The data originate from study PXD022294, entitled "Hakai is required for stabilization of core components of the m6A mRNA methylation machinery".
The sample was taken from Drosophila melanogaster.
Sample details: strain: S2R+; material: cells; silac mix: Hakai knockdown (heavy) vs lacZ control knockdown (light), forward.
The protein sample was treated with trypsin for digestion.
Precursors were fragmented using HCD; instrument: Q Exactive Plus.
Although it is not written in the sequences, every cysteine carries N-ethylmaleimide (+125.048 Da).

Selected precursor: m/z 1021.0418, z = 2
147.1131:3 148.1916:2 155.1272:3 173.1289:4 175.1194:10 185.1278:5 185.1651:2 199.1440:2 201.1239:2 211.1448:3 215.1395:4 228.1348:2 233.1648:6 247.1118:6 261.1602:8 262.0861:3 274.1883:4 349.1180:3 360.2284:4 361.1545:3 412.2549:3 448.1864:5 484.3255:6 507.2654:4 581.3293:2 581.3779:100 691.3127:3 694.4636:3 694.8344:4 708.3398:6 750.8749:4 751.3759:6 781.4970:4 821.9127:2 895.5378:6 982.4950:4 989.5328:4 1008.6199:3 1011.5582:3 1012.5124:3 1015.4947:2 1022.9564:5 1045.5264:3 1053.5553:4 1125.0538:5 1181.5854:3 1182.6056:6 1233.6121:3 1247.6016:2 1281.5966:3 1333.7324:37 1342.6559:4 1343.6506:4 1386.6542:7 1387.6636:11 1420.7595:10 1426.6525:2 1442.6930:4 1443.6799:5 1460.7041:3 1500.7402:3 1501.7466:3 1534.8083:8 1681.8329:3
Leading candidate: FIVM(+15.99)NSPCLNSIPPIVR (high, 99%)
Modifications: oxidation on M4
Chemical formula: C92H149N23O25S2
Theoretical neutral mass: 2040.0536 Da
Error: +7.5 ppm
Protein: Rho GTPase-activating protein 68F (RhoGAP68F, Q9VTU3)
Protein's organism: Drosophila melanogaster
Measured neutral mass: 2040.069 Da
Residues whose order the peaks leave open: F1-I2, P7-C8, P14-I15
Annotated peaks: 175.1194 (y1) | 274.1883 (y2) | 484.3255 (y4) | 581.3779 (y5) | 694.4636 (y6) | 781.4970 (y7) | 895.5378 (y8) | 1008.6199 (y9) | 1333.7324 (y11) | 1420.7595 (y12) | 1534.8083 (y13) | 1681.8329 (y14) | 261.1602 (b2) | 360.2284 (b3) | 507.2654 (b4) | 708.3398 (b6) | 1460.7041 (b12) | 691.3127 (b6-NH3) | 1442.6930 (b12-H2O) | 1443.6799 (b12-NH3) | 233.1648 (a2) | 173.1289 (internal SI-CO) | 201.1239 (internal SI) | 211.1448 (internal IP) | 228.1348 (internal LN) | 247.1118 (internal VM(+15.99)) | 262.0861 (internal M(+15.99)N) | 349.1180 (internal M(+15.99)NS) | 361.1545 (internal VM(+15.99)N) | 448.1864 (internal VM(+15.99)NS)